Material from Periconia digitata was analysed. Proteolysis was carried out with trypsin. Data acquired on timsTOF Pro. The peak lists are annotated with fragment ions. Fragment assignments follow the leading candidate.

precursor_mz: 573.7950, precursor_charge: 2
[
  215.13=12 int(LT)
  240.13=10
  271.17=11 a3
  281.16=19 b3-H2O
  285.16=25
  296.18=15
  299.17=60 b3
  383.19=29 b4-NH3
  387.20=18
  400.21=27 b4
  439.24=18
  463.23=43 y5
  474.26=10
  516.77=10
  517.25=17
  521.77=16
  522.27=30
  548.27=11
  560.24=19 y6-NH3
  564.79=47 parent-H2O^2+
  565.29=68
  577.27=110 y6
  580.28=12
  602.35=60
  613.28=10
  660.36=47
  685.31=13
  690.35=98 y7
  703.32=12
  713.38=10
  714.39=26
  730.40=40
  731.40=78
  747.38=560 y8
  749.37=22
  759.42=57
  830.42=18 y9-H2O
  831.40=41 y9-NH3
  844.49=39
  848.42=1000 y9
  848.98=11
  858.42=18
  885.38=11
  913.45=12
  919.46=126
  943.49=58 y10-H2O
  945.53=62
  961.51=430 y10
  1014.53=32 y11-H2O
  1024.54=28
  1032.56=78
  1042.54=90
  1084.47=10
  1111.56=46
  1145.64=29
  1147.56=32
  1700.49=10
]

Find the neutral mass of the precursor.
It comes to 1145.575 Da, via (m/z − 1.00728) × 2.

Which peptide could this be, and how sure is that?
NALTGLNMGGAK (very strong, 99%)

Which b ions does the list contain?
b3 and b4.

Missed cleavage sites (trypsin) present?
Missed sites: 0.